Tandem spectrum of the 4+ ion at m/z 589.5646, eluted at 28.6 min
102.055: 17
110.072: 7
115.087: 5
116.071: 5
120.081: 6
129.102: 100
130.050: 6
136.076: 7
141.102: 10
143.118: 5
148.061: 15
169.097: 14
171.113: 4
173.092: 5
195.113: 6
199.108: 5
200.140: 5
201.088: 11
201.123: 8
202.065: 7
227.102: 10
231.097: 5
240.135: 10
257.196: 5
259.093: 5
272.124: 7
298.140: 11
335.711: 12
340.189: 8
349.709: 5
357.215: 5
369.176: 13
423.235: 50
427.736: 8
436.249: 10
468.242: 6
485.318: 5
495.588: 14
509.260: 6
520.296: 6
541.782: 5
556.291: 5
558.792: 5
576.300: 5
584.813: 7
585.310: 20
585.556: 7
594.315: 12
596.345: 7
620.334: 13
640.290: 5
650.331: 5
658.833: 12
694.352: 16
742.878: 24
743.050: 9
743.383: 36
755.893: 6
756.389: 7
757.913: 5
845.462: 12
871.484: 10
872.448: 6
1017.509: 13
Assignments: 148.061 is y1 +E, 845.462 is y6, 423.235 is y6^2+, 1017.509 is y8 +GD, 509.260 is y8^2+, 558.792 is y9^2+ +V, 594.315 is y10^2+ +A, 658.833 is y11^2+ +E, 694.352 is y12^2+ +A, 742.878 is y13^2+ +P, 495.588 is y13^3+, 743.050 is y19^3+, 257.196 is b2 +KK, 129.102 is b2^2+, 871.484 is b7, 436.249 is b7^2+, 520.296 is b9^2+ +PA, 584.813 is b10^2+ +E, 620.334 is b11^2+ +A, 755.893 is b14^2+ +VGD, 130.050 is y1-H2O, 427.736 is b7-NH3^2+, 576.300 is b10-NH3^2+, 585.310 is p-NH3^4+, 141.102 is internal PA-CO, 143.118 is internal AV-CO, 169.097 is internal PA, 171.113 is internal AV, 173.092 is internal AE-CO, 199.108 is internal EP-CO, 201.088 is internal AE, 227.102 is internal EP, 231.097 is internal EE-CO, 259.093 is internal EE, 272.124 is internal AEA, 298.140 is internal EPA, 357.215 is internal KEV, 369.176 is internal PAEA, 468.242 is internal PAEAV, 102.055 is E immonium, 585.556 is p-NH3^4+ iso1, 743.383 is y13^2+ iso1, 756.389 is b14^2+ iso1
Putative IDs:
- KKEVKEEPAEAVGDWRKNIE	0.99
Molecular formula: C103H167N29O34 | Theoretical neutral mass: 2354.2230 Da | Error: +2.7 ppm | Matched intensity: 81% | Precursor neutral mass: 2354.229 Da

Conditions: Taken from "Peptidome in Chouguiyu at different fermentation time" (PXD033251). Organism: Siniperca chuatsi. Recorded for this sample: material: fermented fish (Chouguiyu); treatment: spontaneous fermentation; time: 8 days fermentation; extract: peptide extract (0.01 M HCl, ethanol deproteinised). Which protease was used? None; the peptides were measured undigested. Acquisition: HCD on Q Exactive HF.